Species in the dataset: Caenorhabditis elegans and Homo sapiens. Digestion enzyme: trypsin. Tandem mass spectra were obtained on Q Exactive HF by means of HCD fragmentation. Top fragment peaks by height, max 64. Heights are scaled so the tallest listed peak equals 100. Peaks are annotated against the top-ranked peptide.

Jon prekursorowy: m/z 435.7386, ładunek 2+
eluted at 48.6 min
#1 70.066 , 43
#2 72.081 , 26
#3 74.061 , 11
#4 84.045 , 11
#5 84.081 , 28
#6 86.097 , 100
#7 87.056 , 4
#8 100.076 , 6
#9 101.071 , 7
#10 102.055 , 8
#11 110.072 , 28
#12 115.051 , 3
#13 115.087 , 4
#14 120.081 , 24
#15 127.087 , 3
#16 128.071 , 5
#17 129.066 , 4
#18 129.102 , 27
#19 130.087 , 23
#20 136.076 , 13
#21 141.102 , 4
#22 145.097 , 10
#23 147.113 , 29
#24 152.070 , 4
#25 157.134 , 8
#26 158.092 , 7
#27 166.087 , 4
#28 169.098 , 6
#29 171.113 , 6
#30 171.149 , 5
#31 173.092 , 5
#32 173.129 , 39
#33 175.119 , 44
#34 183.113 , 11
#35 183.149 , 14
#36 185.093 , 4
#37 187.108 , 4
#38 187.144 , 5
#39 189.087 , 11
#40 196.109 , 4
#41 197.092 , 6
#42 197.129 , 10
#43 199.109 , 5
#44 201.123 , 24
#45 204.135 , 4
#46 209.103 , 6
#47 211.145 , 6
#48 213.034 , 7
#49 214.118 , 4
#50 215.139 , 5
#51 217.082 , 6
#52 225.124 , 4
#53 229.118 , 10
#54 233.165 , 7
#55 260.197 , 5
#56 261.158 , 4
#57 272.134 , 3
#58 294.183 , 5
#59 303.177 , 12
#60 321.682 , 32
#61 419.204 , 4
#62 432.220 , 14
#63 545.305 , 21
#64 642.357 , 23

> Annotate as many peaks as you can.
y1 at 175.119, y2 at 303.177, y3 at 432.220, y4 at 545.305, y5 at 642.357, y5^2 at 321.682, b2 at 229.118, y1-17 at 158.092, a2 at 201.123, immonium P at 70.066, immonium E-18 at 84.045, immonium L/I at 86.097, immonium Q at 101.071, immonium E at 102.055

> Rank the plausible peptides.
LDPLEQR
ID confidence: 0.95

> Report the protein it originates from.
Protein pat-12 (pat-12, Q95QA6, Caenorhabditis elegans), residues 131 to 137.

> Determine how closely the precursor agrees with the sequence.
From the calculated m/z, 435.7376, an error of +2.3 ppm follows.